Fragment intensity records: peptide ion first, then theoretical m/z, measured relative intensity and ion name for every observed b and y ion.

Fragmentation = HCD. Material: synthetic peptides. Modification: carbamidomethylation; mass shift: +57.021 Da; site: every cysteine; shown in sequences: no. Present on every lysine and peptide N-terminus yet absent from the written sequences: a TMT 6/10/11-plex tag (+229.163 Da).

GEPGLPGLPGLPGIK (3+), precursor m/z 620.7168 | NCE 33
322.2206 / 35% "y4²⁺"
376.2757 / 16% "y1"
378.7627 / 2% "y5²⁺"
416.2343 / 10% "b2"
455.7998 / 14% "y7²⁺"
489.3598 / 6% "y2"
546.3813 / 14% "y3"
570.3085 / 9% "b4"
589.3790 / 1% "y10²⁺"
643.4340 / 100% "y4"
683.3926 / 53% "b5"
756.5181 / 2% "y5"
813.5396 / 4% "y6"
837.4668 / 29% "b7"
910.5923 / 23% "y7"
950.5508 / 35% "b8"
1104.6251 / 6% "b10"
1217.7091 / 4% "b11"

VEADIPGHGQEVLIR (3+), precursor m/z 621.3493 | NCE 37
175.1190 / 12% "y1"
288.2030 / 2% "y2"
329.2386 / 6% "b1"
401.2871 / 4% "y3"
458.2812 / 7% "b2"
476.2722 / 24% "y8²⁺"
500.3555 / 7% "y4"
504.7829 / 4% "y9²⁺"
524.7849 / 3% "b8²⁺"
529.3184 / 6% "b3"
553.2956 / 25% "b9²⁺"
609.8513 / 5% "y11²⁺"
617.3249 / 3% "b10²⁺"
629.3981 / 8% "y5"
644.3453 / 100% "b4"
681.8462 / 6% "b11²⁺"
731.3804 / 3% "b12²⁺"
757.4293 / 37% "b5"
814.4781 / 45% "y7"
854.4821 / 3% "b6"
911.5035 / 15% "b7"
951.5370 / 5% "y8"
1008.5585 / 12% "y9"
1105.6113 / 12% "y10"

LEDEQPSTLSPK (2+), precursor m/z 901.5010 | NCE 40
343.2543 / 28% "b1"
376.2757 / 33% "y1"
472.2969 / 24% "b2"
473.3285 / 100% "y2"
560.3605 / 29% "y3"
587.3238 / 90% "b3"
673.4446 / 7% "y4"
716.3664 / 47% "b4"
774.4922 / 5% "y5"
844.4250 / 48% "b5"
861.5243 / 3% "y6"
941.4777 / 3% "b6"
958.5771 / 16% "y7"
1028.5098 / 7% "b7"
1129.5575 / 7% "b8"
1215.6782 / 2% "y9"
1242.6415 / 3% "b9"
1329.6736 / 2% "b10"